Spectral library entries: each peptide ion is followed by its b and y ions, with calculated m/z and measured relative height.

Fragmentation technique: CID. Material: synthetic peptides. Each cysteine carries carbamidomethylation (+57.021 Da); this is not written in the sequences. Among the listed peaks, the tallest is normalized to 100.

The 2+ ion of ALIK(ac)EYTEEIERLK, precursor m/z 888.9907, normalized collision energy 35
[260.197,1] (y2)
[298.213,6] (b3)
[416.298,28] (y3)
[431.239,2] (b7(2+))
[458.759,2] (y7(2+))
[468.318,10] (b4)
[509.282,1] (y8(2+))
[545.341,24] (y4)
[560.282,5] (b9(2+))
[590.814,3] (y9(2+))
[597.361,17] (b5)
[616.824,3] (b10(2+))
[655.335,6] (y10(2+))
[658.425,43] (y5)
[681.345,2] (b11(2+))
[740.388,74] (y11(2+))
[759.396,21] (b12(2+))
[760.424,16] (b6)
[787.467,53] (y6)
[796.930,100] (y12(2+))
[815.938,6] (b13(2+))
[853.472,18] (y13(2+))
[861.472,18] (b7)
[916.510,35] (y7)
[990.514,12] (b8)
[1017.557,66] (y8)
[1119.557,20] (b9)
[1180.621,98] (y9)
[1232.641,11] (b10)
[1309.663,97] (y10)
[1361.683,8] (b11)
[1479.769,31] (y11)
[1517.785,18] (b12)
[1592.853,5] (y12)
[1630.869,22] (b13)

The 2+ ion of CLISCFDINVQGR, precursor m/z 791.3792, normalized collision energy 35
[232.140,4] (y2)
[274.122,13] (b2)
[343.701,7] (y6(2+))
[360.199,27] (y3)
[387.206,37] (b3)
[401.214,3] (y7(2+))
[459.267,16] (y4)
[474.238,5] (b4)
[474.749,3] (y8(2+))
[554.764,3] (y9(2+))
[573.310,68] (y5)
[598.280,2] (y10(2+))
[634.269,10] (b5)
[654.822,12] (y11(2+))
[686.394,23] (y6)
[711.364,9] (y12(2+))
[801.421,28] (y7)
[896.364,15] (b7)
[948.490,40] (y8)
[1009.448,18] (b8)
[1108.520,25] (y9)
[1123.491,9] (b9)
[1195.552,100] (y10)
[1222.559,21] (b10)
[1308.636,24] (y11)
[1350.618,12] (b11)
[1407.640,8] (b12)

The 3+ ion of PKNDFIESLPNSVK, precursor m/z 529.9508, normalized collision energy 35
[272.658,3] (y5(2+))
[329.200,1] (y6(2+))
[358.192,4] (b6(2+))
[372.716,2] (y7(2+))
[422.714,9] (b7(2+))
[437.237,4] (y8(2+))
[447.256,1] (y4)
[466.230,12] (b8(2+))
[493.779,1] (y9(2+))
[522.772,7] (b9(2+))
[544.309,100] (y5)
[602.293,2] (b5)
[657.393,3] (y6)
[671.836,1] (b12(2+))
[715.377,8] (b6)
[744.425,11] (y7)
[745.896,3] (y13(2+))
[844.420,3] (b7)
[873.468,3] (y8)
[931.452,5] (b8)

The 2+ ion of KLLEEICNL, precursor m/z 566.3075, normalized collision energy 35
[242.186,3] (b2)
[246.145,25] (y2)
[355.270,25] (b3)
[363.723,4] (b6(2+))
[406.175,73] (y3)
[443.739,9] (b7(2+))
[484.313,44] (b4)
[500.760,55] (b8(2+))
[519.260,30] (y4)
[613.356,43] (b5)
[648.302,22] (y5)
[726.440,100] (b6)
[777.345,23] (y6)
[886.470,61] (b7)
[890.429,8] (y7)
[1000.513,23] (b8)

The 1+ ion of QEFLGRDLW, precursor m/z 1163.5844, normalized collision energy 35
[405.177,2] (b3)
[589.309,8] (y4)
[646.331,4] (y5)
[731.383,17] (b6)
[759.415,6] (y6)
[846.410,62] (b7)
[906.483,100] (y7)
[959.495,27] (b8)
[1035.526,4] (y8)

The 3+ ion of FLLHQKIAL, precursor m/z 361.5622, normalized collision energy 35
[132.102,3] (y1)
[203.139,1] (y2)
[256.155,4] (b4(2+))
[261.160,15] (b2)
[286.692,2] (y5(2+))
[355.221,6] (y6(2+))
[411.763,100] (y7(2+))
[444.318,1] (y4)
[468.305,33] (y8(2+))
[476.292,6] (b8(2+))
[511.303,2] (b4)
[572.377,5] (y5)